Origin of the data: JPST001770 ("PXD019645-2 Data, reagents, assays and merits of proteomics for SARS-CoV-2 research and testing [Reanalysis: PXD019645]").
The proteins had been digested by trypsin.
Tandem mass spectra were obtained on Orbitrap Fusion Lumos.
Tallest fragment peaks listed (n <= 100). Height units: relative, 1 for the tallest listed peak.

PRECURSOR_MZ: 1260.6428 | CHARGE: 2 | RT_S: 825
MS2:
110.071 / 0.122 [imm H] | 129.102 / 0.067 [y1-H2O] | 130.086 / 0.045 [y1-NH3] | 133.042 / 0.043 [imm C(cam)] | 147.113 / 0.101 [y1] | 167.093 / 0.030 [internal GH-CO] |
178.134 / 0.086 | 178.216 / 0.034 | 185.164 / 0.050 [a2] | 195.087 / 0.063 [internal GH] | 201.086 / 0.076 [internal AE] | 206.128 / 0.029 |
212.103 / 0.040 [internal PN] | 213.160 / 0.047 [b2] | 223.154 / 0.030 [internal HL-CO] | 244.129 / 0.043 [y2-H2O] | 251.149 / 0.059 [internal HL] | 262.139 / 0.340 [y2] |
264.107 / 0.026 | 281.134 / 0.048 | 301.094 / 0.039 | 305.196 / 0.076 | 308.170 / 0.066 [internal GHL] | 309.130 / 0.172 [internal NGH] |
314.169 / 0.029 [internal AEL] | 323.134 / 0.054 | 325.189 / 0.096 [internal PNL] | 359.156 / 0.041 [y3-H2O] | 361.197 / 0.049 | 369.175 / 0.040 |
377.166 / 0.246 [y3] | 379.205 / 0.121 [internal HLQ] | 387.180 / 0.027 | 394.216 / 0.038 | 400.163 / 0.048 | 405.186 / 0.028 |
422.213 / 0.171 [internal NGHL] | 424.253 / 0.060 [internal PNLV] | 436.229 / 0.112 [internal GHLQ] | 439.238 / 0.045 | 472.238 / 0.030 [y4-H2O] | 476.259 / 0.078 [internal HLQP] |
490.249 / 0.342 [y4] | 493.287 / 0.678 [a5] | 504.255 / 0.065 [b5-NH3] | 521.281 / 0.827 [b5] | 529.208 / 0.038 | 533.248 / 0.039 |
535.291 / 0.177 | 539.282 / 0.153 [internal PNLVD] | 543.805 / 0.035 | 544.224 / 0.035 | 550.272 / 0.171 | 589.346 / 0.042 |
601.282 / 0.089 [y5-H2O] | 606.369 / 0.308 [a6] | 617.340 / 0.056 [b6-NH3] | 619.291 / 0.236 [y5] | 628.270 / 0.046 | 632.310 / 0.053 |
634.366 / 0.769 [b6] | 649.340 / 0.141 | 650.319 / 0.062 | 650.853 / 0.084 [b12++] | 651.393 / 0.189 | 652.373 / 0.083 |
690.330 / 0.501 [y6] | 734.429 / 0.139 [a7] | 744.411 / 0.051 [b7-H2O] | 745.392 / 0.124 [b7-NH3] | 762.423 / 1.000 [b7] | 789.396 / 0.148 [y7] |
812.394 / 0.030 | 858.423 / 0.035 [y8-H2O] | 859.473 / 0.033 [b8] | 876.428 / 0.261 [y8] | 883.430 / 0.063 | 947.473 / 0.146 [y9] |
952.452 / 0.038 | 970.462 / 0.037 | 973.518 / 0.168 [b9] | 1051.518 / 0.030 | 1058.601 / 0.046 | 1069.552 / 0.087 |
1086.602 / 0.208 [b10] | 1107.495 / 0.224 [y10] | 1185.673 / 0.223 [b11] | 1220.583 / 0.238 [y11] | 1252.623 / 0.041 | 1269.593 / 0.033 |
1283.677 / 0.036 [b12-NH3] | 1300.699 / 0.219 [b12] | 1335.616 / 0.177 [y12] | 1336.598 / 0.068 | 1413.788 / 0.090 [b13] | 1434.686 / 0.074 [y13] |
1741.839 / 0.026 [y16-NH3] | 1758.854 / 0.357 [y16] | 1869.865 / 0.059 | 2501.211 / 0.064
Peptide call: IVNGHLQPNLVDLC[Carbamidomethyl]ASVAELDDK
Reliability: firm
Modified residues: carbamidomethylation on C14 | Elemental formula: C108H178N30O37S | Share of listed intensity explained: 82% | Order not fixed by the main ion series: I1-V2, N3-H5